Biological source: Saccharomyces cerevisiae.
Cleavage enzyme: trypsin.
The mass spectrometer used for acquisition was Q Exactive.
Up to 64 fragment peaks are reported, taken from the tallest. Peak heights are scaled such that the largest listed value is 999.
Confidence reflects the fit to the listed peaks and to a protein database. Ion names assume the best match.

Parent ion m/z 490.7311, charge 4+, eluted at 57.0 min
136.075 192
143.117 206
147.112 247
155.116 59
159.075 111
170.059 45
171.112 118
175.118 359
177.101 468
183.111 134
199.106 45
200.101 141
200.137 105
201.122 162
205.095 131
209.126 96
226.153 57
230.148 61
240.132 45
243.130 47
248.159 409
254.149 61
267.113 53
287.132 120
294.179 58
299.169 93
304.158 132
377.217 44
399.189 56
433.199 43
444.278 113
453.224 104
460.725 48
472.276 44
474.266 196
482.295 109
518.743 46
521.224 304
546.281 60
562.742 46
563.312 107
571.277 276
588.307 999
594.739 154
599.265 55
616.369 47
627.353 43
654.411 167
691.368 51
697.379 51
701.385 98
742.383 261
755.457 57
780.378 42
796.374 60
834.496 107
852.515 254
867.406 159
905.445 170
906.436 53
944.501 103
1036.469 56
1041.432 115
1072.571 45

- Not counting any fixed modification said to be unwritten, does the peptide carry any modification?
  Yes. Reportable: oxidation on M10.

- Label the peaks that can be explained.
  588.307 (y5) | 175.118 (y1) | 521.224 (b9^2+) | 571.277 (y5-NH3) | 474.266 (y4) | 594.739 (b10^2+) | 304.158 (y2) | 287.132 (y2-NH3) | 1041.432 (b9) | 701.385 (y6) | 209.126 (y3^2+) | 299.169 (internal AIN) | 399.189 (b7^2+) | 199.106 (b5^3+)

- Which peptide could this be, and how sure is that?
  KIHDTSDEDM(ox)AINGLER
Assignment confidence: 99%
Alternative assignments: -
Likely also present: KPTPLPSLK, 2+, precursor 490.81. Ions: 147.112 (y1) | 226.153 (b2) | 444.278 (y4) | 654.411 (y6) | 755.457 (y7) | 834.496 (b8) | 852.515 (y8)